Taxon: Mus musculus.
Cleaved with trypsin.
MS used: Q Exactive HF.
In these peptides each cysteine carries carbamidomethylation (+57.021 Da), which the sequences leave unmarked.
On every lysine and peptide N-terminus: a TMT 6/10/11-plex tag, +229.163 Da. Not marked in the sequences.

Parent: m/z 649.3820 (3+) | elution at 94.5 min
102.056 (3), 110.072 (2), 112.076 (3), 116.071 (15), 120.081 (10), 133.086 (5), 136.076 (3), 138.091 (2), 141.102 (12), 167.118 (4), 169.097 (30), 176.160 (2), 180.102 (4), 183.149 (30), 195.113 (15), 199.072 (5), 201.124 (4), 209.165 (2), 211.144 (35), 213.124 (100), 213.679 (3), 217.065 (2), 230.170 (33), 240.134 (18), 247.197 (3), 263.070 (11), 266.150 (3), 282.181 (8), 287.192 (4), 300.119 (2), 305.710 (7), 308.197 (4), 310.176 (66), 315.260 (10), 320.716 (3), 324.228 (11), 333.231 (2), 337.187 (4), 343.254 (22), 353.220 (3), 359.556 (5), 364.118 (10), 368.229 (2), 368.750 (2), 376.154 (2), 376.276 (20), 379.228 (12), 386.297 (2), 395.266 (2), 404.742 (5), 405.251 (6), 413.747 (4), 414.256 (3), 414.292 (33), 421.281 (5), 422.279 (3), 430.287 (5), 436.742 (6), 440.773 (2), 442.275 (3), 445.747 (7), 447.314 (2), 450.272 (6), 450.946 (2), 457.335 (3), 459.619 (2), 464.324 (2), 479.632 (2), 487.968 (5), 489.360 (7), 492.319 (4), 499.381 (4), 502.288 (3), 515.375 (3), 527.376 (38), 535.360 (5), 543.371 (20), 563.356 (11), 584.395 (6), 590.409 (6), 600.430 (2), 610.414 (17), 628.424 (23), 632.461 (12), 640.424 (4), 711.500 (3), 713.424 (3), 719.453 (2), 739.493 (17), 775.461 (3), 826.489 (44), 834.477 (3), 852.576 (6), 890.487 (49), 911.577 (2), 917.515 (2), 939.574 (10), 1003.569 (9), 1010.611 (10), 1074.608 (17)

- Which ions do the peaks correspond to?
  y2 213.124
y3 310.176
b6 890.487
b6-CH4SO 826.489
b3 527.376
internal PL 211.144
b2 414.292
whole tag 230.170
internal PL-CO 183.149
internal AP 169.097
b4 628.424
b1 343.254
internal PAA 240.134
b4-H2O 610.414
b8 1074.608
y2-H2O 195.113
y1 116.071
internal AP-CO 141.102
internal PLL 324.228
internal M[+15.9949]D 263.070
internal PLLPAA 563.356
a1 315.260
b8-CH4SO 1010.611
b7-CH4SO 939.574
internal TM[+15.9949]D 364.118
b7 1003.569
internal LAP 282.181
internal PLLP 421.281
a3 499.381
internal PAAP 337.187
internal PLLPA 492.319
b5 775.461
internal APP 266.150
internal LPAA 353.220
a2 386.297
a4 600.430
internal M[+15.9949]DL 376.154
internal LAPL 395.266

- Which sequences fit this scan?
  IALTM[+15.9949]DLAPLLPAAPPP [99%]

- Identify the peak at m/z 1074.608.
  The ion at m/z 1074.608 is b8, corresponding to the first 8 residues (IALTMDLA), charge 1+.

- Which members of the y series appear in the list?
  y1, y2 and y3.

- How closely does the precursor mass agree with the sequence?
  The computed m/z is 649.3793; the error is therefore +4.1 ppm.